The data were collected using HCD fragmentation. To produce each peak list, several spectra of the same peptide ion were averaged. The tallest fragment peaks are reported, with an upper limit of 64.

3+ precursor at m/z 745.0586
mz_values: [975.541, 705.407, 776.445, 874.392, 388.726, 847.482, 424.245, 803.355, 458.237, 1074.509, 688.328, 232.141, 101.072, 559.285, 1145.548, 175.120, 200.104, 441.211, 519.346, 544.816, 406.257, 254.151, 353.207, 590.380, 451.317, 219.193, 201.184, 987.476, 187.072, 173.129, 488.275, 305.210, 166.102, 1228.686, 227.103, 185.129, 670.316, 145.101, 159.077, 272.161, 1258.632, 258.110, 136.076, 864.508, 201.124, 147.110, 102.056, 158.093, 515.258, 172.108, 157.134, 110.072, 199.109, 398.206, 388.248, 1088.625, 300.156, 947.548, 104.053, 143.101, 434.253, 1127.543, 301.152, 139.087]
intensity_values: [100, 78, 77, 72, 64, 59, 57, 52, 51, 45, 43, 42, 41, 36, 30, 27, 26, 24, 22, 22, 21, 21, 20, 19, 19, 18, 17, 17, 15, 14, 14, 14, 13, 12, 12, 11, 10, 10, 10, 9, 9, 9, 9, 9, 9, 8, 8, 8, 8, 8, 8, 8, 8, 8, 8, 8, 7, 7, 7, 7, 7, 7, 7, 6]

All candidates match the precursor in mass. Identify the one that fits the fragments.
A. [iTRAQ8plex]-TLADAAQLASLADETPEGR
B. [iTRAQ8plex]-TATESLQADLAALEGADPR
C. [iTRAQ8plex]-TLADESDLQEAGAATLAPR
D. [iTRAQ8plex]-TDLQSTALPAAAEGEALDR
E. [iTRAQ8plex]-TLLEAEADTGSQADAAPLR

A: [iTRAQ8plex]-TLADAAQLASLADETPEGR.

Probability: 99%
Annotation: 101.072 = Q immonium | 102.056 = E immonium | 157.134 = int. LA-CO | 158.093 = y1-NH3 | 159.077 = int. AS | 172.108 = int. AQ-CO | 173.129 = int. SL-CO | 175.120 = y1 | 185.129 = int. LA | 187.072 = int. AD | 199.109 = int. TP | 200.104 = int. AQ | 201.124 = int. SL | 227.103 = int. PE | 232.141 = y2 | 254.151 = int. LAS-H2O | 258.110 = int. ADA | 272.161 = int. LAS | 300.156 = int. LAD | 305.210 = tag ion | 406.257 = b1 | 441.211 = y4-NH3 | 458.237 = y4 | 519.346 = b2 | 559.285 = y5 | 590.380 = b3 | 670.316 = y6-H2O | 688.328 = y6 | 705.407 = b4 | 776.445 = b5 | 803.355 = y7 | 847.482 = b6 | 874.392 = y8 | 947.548 = a7 | 975.541 = b7 | 987.476 = y9 | 1074.509 = y10 | 1088.625 = b8 | 1127.543 = y11-H2O | 1145.548 = y11 | 1228.686 = b10-H2O | 1258.632 = y12